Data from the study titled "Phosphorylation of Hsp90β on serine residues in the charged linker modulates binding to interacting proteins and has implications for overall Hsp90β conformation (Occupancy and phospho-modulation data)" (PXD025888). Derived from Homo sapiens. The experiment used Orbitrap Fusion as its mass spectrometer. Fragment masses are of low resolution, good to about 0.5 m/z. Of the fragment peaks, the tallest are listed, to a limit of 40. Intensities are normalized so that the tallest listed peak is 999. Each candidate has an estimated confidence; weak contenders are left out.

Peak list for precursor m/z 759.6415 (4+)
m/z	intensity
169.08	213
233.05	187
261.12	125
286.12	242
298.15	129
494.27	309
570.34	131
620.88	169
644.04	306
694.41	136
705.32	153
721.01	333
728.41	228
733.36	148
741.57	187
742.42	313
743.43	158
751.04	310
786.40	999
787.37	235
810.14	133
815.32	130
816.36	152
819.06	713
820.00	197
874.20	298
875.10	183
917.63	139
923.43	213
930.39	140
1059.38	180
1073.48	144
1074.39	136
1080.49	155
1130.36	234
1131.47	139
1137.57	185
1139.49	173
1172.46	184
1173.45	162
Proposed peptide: unassigned
Neutral mass: 3034.537 Da